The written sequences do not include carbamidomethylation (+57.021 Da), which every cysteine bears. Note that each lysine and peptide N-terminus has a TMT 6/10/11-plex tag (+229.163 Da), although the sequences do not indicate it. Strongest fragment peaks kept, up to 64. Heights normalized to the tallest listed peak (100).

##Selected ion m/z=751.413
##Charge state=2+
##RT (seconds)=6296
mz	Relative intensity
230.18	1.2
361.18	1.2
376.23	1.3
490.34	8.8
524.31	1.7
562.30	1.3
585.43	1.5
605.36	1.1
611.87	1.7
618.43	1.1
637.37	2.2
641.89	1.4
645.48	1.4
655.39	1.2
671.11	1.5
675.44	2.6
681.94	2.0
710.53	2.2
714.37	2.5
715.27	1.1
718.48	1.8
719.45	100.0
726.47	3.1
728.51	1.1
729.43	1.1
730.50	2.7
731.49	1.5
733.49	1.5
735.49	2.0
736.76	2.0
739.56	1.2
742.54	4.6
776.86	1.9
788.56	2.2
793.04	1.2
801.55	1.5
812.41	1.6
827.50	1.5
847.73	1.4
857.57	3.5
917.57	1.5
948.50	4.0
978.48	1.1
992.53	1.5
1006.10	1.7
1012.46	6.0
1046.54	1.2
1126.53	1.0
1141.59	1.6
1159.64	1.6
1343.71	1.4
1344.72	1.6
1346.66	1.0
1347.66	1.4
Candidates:
1. MYLM[+15.9949]LDNK - 0.90
Elemental formula: C61[13C]8H114N12[15N]2O18S2
Explained intensity: 11%
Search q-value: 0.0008
Protein match: Signal transducer and activator of transcription 1-alpha/beta (STAT1, P42224)
Location: 202-209
Measured neutral mass: 1500.811 Da
Stretches of unproven order: M1-L3, M4-D6, N7-K8
Ion assignments: 490.34 -> y2, 637.37 -> b3, 742.54 -> prec-H2O(2+), 1012.46 -> b6

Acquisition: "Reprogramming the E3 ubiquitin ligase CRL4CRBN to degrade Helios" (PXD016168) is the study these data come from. organism=Homo sapiens. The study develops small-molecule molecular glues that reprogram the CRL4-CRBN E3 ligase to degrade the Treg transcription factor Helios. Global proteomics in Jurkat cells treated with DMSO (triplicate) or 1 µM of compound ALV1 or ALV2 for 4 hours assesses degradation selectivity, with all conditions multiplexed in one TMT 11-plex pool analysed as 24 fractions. Sample conditions: run type: fraction series; strain: Jurkat; material: cells; health: T-cell acute lymphoblastic leukemia cell line; time: 4 hours; tmt channels: vehicle (DMSO) x3, ALV1 1 µM, ALV2 1 µM; fraction: 1. Proteins were cut into peptides with trypsin. For these measurements the instrument was Orbitrap Fusion Lumos and fragmentation was done by CID. Low-resolution MS/MS; allow 0.5 m/z on fragment masses.